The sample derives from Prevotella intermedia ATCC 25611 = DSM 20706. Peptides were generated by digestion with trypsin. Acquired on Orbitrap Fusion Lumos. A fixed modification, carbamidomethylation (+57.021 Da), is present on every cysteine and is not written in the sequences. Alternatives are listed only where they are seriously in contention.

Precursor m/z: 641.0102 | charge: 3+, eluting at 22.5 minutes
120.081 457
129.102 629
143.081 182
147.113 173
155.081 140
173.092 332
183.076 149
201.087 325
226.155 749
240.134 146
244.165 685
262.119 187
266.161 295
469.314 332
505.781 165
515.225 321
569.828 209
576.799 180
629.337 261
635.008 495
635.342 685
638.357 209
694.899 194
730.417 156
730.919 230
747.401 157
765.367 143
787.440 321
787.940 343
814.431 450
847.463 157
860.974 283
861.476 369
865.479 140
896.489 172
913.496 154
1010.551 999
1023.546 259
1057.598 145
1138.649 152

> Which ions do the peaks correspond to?
y9 = 1010.551, y2-H2O = 226.155, y2 = 244.165, precursor-NH3+++ = 635.342, y1-H2O = 129.102, precursor-H2O+++ = 635.008, imm(F) = 120.081, y7 = 814.431, y15++ iso1 = 861.476, y14++ iso1 = 787.940, y4 = 469.314, a2 = 173.092, b2 = 201.087, b5-H2O = 515.225, y14++ = 787.440, internal HK = 266.161, y15++ = 860.974, y13++ iso1 = 730.919, y10++ = 569.828, y11++ = 638.357, y12++ = 694.899, internal FN = 262.119, y1 = 147.113, y16++ = 896.489, y9++ = 505.781, y13++ = 730.417, y8 = 913.496, y10 = 1138.649, b2-H2O = 183.076, b7-H2O = 765.367

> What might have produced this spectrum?
EAFNALHKPVSEEPKPK
Reliability: 99%

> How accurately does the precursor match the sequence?
The theoretical m/z is 641.0108, which gives an error of -0.9 ppm.

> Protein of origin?
Integrase (CTM50_02065, A0A2D3N954), residues 105 to 121.